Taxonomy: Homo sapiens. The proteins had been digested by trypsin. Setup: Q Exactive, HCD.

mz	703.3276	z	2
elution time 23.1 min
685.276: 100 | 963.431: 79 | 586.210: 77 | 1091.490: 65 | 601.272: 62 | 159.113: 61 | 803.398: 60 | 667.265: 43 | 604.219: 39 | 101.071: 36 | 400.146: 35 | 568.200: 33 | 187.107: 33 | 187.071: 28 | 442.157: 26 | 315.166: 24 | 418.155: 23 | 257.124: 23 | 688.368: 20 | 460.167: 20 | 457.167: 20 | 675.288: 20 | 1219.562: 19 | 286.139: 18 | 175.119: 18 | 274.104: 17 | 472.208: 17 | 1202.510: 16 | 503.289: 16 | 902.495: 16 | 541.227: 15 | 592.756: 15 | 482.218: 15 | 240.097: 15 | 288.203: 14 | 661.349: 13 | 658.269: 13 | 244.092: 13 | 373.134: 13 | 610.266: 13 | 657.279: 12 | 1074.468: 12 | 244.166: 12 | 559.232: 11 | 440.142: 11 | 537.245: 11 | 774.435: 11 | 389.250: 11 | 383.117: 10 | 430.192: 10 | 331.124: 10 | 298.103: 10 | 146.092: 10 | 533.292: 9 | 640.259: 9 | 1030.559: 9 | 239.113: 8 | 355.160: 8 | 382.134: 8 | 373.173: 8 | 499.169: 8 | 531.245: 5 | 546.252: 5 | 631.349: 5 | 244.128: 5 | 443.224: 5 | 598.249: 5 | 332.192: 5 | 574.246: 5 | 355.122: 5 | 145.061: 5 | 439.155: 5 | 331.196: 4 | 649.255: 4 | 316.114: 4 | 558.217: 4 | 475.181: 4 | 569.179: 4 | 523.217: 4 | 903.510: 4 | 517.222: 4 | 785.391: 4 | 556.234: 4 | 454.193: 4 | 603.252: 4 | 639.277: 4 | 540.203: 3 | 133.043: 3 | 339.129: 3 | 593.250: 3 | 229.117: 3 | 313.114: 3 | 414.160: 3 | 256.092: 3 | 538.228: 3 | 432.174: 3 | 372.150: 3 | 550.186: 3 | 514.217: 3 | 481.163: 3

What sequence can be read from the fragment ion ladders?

The precursor at m/z 703.3276 with charge 2+ has a neutral mass of 1404.641 Da.

The y ions, taken from the C-terminus, build up from water plus a proton (19.018):
y1 175.119: +156.101 = R
y2 288.203: +113.084 = L/I
y3 389.250: +101.047 = T
y4 503.289: +114.039 = N
y5 631.349: +128.060 = Q
y6 688.368: +57.019 = G
y7 803.398: +115.030 = perhaps D
y8 963.431: +160.033 = C(+57.02)
y9 1091.490: +128.059 = Q
From the final y ion to the whole peptide (MH+): 314.16 = a mass that would fit K + W

We read the b series from the N-terminus, starting from a proton (1.007):
b2 187.107: +186.100 = a mass that would fit S + V
b3 315.166: +128.059 = Q
b4 443.224: +128.058 = Q
b5 603.252: +160.028 = C(+57.02)

These singly charged ions give only part of the sequence: [gap 186.100]QQC[Carbamidomethyl][gap 115.030]GQNTLR. Leu and Ile weigh the same, so both are written L.

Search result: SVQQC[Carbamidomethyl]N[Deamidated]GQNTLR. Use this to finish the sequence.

SV accounts for the 186.100 gap (calc. 186.100).
N[Deamidated] accounts for the 115.030 gap (calc. 115.027).
Total: 1404.642 Da calculated, 1404.641 Da from the precursor.

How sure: almost certain
Assignments: imm(Q) = 101.071 | imm(C(cam)) = 133.043 | a2 = 159.113 | y1 = 175.119 | b2 = 187.107 | y2 = 288.203 | b3 = 315.166 | y3 = 389.250 | b4 = 443.224 | y8 2+ = 482.218 | y4 = 503.289 | y9-H2O 2+ = 537.245 | y9 2+ = 546.252 | y10-H2O 2+ = 601.272 | b5 = 603.252 | y5 = 631.349 | y6 = 688.368 | y7-H2O = 785.391 | y7 = 803.398 | y8 = 963.431 | y9-NH3 = 1074.468 | y9 = 1091.490 | y10-NH3 = 1202.510